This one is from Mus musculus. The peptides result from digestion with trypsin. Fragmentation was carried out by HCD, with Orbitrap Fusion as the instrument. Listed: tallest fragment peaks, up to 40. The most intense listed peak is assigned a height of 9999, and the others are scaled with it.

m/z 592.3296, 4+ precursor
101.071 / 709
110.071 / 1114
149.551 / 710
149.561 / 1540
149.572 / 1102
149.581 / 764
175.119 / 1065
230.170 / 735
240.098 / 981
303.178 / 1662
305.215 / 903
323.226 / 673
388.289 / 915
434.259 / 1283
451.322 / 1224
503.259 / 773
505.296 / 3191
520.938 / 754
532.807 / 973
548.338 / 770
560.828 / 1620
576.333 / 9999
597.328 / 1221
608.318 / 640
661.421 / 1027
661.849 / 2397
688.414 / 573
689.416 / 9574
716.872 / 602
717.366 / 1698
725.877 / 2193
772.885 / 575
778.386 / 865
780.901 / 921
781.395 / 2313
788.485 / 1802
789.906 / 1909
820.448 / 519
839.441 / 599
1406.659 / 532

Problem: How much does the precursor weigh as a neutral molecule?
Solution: Evaluating 4 × (m/z − 1.00728) gives 2365.289 Da.

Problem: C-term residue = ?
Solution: R = arginine.

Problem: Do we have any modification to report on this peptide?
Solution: Affirmative: a TMTpro tag on the N-terminus and a TMTpro tag on K11.

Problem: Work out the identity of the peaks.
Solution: 175.12 y1+, 303.18 y2+, 503.26 y4+, 532.81 y6++, 597.33 y7++, 661.85 y8++, 725.88 y9++, 789.91 y10++, 839.44 y11++, 434.26 b1+, 505.30 b2+, 576.33 b3+, 689.42 b4+, 788.49 b5+, 716.87 y9-H2O++, 717.37 y9-NH3++, 780.90 y10-H2O++, 781.40 y10-NH3++, 548.34 a3+, 661.42 a4+, 101.07 immonium Q, 305.22 tag ion

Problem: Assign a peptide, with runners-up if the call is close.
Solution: [TMTpro]-EAALVQQEEEK[TMTpro]AEQR, probability 0.90

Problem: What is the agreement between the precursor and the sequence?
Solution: Calculation gives m/z 592.3256, hence an error of +6.7 ppm.